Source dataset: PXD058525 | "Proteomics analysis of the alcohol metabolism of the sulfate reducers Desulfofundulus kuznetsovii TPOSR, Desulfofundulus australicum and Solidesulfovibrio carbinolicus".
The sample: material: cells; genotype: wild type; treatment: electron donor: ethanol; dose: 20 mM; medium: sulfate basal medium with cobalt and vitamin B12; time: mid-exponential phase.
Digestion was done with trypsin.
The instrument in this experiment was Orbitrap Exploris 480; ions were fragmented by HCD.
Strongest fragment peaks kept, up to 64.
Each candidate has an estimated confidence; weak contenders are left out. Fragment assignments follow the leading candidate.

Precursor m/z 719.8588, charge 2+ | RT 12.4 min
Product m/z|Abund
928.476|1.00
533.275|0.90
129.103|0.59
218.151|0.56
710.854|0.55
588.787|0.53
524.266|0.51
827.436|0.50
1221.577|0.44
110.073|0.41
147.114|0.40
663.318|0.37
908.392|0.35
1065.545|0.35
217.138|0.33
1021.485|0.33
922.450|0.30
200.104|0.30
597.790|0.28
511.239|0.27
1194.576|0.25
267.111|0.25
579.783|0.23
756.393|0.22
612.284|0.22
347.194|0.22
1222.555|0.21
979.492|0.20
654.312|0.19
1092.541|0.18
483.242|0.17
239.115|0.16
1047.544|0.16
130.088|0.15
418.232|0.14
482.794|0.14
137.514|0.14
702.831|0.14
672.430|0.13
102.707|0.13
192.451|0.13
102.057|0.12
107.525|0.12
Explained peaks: y1 at 147.114 | y2 at 218.151 | y3 at 347.194 | y4 at 418.232 | y8 at 756.393 | y9 at 827.436 | y10 at 928.476 | y11 at 1065.545 | y11++ at 533.275 | y12 at 1194.576 | y12++ at 597.790 | y13++ at 663.318 | b4 at 511.239 | b5 at 612.284 | b9 at 908.392 | b10 at 1021.485 | b11 at 1092.541 | b12 at 1221.577 | y1-H2O at 129.103 | y1-NH3 at 130.088 | y11-H2O at 1047.544 | y11-H2O++ at 524.266 | y12-H2O++ at 588.787 | y13-H2O++ at 654.312 | a2 at 217.138 | a4 at 483.242 | p-H2O++ at 710.854 | int HT at 239.115 | int EH at 267.111 | immonium E at 102.057 | immonium H at 110.073
Candidate peptides:
- IMEHTAD(-h2o)GALAEAK	85%
- something else	15%
Modifications: dehydration on D7; Theoretical neutral mass: 1437.6922 Da; Bonds covered: 11 of 13; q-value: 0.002; Precursor neutral mass: 1437.703 Da; Stretches of unproven order: D7-A9